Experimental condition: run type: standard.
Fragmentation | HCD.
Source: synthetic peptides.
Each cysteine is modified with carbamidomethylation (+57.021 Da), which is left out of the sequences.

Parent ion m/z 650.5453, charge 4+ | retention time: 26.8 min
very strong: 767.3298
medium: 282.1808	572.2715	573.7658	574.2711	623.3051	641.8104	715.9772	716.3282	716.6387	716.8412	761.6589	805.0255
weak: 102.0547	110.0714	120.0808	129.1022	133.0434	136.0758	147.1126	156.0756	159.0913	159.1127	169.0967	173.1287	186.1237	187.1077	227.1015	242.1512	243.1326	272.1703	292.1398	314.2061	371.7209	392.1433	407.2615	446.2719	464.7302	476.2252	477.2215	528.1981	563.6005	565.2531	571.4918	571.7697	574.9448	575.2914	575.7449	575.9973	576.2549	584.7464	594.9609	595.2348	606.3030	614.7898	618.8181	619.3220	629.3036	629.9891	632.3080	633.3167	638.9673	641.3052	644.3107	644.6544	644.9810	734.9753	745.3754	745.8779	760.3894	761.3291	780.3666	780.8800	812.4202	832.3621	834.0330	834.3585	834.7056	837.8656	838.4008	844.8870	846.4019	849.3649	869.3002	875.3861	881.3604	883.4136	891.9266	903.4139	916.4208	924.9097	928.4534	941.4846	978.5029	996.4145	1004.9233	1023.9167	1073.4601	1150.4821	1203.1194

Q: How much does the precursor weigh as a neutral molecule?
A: 2598.152 Da, obtained as 4 × (m/z − 1.00728).

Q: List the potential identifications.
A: VSIPGHCCEQWVCEDDAKRPR
Chance of being right: 0.99

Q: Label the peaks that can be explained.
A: {"y18(3+)": 767.3298, "y16(3+)": 715.9772, "y10(2+)": 623.3051, "y9(2+)+i": 574.2711, "y9(2+)": 573.7658, "y19(3+)": 805.0255, "b3-H2O": 282.1808, "y15(2+)": 1004.9233, "b2": 187.1077, "y5(2+)": 314.2061, "y6(2+)": 371.7209, "y18(2+)": 1150.4821, "y17(3+)": 734.9753, "y12(2+)": 780.3666, "y20(3+)": 834.0330, "y14(2+)": 924.9097, "y13(2+)": 844.8870, "a2": 159.1127, "y15-NH3(2+)": 996.4145, "immonium H": 110.0714, "immonium W": 159.0913, "y9-NH3(2+)": 565.2531, "y16(2+)": 1073.4601, "y10-NH3(2+)": 614.7898, "b10-H2O(2+)": 575.7449, "y13(3+)": 563.6005, "b2-H2O": 169.0967, "immonium C(cam)": 133.0434, "immonium E": 102.0547, "y2": 272.1703, "b10(2+)": 584.7464, "internal PGH": 292.1398}

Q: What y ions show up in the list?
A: y2, y5, y6, y9, y10, y12, y13, y14, y15, y16, y17, y18, y19 and y20.

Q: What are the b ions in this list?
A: b2 and b10.